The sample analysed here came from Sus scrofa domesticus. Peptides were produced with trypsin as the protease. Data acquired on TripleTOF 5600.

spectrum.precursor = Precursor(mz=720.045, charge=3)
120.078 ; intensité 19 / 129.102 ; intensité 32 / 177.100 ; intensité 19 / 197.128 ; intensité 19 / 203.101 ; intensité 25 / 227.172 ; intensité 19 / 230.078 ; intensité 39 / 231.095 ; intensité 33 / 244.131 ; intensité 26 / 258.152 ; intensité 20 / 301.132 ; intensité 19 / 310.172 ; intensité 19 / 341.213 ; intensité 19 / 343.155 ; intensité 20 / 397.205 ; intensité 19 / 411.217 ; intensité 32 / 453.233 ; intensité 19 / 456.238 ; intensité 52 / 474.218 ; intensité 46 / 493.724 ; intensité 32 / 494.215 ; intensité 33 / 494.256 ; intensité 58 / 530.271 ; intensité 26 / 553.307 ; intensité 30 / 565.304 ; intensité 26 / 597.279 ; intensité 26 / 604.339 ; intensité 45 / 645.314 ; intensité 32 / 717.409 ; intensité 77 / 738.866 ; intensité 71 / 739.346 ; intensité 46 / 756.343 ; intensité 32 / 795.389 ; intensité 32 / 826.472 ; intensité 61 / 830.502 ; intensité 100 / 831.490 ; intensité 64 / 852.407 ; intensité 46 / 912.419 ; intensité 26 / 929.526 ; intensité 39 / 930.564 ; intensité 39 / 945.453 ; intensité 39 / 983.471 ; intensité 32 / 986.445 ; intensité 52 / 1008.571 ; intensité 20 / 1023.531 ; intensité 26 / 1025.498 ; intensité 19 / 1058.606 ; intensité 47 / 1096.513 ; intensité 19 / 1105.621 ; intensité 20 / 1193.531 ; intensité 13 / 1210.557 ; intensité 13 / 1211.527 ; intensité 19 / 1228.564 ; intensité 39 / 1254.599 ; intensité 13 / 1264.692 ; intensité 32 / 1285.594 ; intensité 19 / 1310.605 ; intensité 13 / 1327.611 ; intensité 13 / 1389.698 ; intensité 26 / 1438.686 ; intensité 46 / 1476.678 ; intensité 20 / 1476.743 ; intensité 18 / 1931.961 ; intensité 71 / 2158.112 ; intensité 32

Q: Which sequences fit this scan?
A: ILDNLISDLSC(cam)HVIAPSYK
Match confidence: 0.99

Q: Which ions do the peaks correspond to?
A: 129.102 [y1-H2O]; 227.172 [b2]; 310.172 [y2]; 397.205 [y3]; 456.238 [b4]; 494.256 [y4]; 565.304 [y5]; 738.866 [y13^2]; 795.389 [y14^2]; 1389.698 [y12]; 1476.743 [y13]; 1931.961 [y17]; 2158.112 [p]

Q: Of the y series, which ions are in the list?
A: y2, y3, y4, y5, y12, y13, y14 and y17.